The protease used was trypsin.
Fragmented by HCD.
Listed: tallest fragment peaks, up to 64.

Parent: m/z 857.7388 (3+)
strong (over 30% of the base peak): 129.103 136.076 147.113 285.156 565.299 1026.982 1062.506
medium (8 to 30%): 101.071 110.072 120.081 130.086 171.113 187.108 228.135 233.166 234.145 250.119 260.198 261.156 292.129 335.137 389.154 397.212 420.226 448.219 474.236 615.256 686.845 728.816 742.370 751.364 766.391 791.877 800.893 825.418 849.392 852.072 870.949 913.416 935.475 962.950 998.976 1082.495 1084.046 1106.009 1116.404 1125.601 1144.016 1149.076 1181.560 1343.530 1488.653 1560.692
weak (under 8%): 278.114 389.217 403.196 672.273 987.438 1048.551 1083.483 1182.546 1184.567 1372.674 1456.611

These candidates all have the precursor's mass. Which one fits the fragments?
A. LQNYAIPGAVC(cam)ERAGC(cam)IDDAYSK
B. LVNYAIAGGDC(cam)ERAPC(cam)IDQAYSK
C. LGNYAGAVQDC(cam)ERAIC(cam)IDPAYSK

C.

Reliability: confident
Ion assignments:
  147.11 y1
  234.15 y2
  397.21 y3
  565.30 y5
  791.88 y13^2+
  849.39 y14^2+
  913.42 y15^2+
  962.95 y16^2+
  1026.98 y18^2+
  1062.51 y19^2+
  171.11 b2
  285.16 b3
  448.22 b4
  129.10 y1-18
  130.09 y1-17
  1488.65 b14-17
  420.23 a4
  852.07 prec-17^3+
  228.14 internal VQ
  250.12 internal NY-28
  278.11 internal NY
  292.13 internal YAG
  335.14 internal GNY
  101.07 immonium Q
  136.08 immonium Y